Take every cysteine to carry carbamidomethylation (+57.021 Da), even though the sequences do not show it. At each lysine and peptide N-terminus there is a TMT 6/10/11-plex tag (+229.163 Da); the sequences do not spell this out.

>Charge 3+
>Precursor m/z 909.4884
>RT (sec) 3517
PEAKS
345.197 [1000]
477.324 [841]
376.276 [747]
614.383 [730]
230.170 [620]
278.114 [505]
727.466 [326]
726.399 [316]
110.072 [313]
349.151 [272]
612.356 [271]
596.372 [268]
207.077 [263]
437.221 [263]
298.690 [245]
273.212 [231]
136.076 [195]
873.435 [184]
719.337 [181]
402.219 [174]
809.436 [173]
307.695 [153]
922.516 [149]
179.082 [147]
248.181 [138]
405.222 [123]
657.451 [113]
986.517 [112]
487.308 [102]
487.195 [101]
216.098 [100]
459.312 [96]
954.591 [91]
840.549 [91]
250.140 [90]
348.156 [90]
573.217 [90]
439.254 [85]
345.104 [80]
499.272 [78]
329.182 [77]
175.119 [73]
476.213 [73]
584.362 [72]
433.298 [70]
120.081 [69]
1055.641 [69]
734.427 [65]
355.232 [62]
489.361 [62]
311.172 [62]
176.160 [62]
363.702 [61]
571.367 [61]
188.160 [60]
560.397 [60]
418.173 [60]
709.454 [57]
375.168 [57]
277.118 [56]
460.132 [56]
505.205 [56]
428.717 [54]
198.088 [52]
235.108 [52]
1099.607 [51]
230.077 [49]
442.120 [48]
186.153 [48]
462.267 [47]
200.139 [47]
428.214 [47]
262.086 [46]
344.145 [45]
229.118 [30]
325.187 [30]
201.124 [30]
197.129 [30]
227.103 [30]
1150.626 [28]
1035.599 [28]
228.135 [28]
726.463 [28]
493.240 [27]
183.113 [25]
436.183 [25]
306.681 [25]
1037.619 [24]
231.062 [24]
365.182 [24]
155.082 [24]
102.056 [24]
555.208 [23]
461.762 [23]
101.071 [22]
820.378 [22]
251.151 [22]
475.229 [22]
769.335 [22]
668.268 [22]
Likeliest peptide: DGPLNM(ox)ILDDGGDLTNLIHTK (prob. 99%)
Modified residues: oxidation on M6
Elemental formula: C112[13C]8H198N28[15N]2O39S
Theoretical neutral mass: 2725.4362 Da
Precursor error: +2.6 ppm
Share of listed intensity explained: 64%
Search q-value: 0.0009
Neutral mass: 2725.443 Da
Assignments: y1 +K 376.276; y2 +T 477.324; y3 +H 614.383; y3^2+ 307.695; y4 +I 727.466; y5 +L 840.549; y6 +N 954.591; y7 +T 1055.641; b1 +D 345.197; b2 +G 402.219; b3 +P 499.272; b4 +L 612.356; b5 +N 726.399; b6 +M(ox) 873.435; b7 +I 986.517; b8 +L 1099.607; y2-H2O 459.312; y3-H2O 596.372; y3-H2O^2+ 298.690; y4-H2O 709.454; y4-H2O^2+ 355.232; b6-CH4SO 809.436; b7-CH4SO 922.516; b8-CH4SO 1035.599; b9-CH4SO 1150.626; a4 584.362; int(GP) 155.082; int(TN-H2O) 198.088; int(LN-CO) 200.139; int(LD-CO) 201.124; int(TN) 216.098; int(LN) 228.135; int(LD) 229.118; int(DGG) 230.077; int(DD) 231.062; int(IH) 251.151; int(NM(ox)) 262.086; int(LTN-H2O) 311.172; int(PLN) 325.187; int(LTN) 329.182; int(LDD) 344.145; int(DDGG) 345.104; int(LNM(ox)) 375.168; H immonium 110.072; tag ion 230.170

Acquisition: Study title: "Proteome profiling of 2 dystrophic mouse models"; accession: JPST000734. The material is from Mus musculus. Experimental condition: strain: C57BL/6 background; material: tibialis anterior muscle; health: mixed: healthy and Duchenne muscular dystrophy models; time: 80 weeks of age; multiplexed genotypes: wild type, mdx, mdx52 (3 mice each); fraction: IEF fraction 12. The protease here was trypsin. The peptide ions were fragmented by HCD; the mass spectrometer was Q Exactive.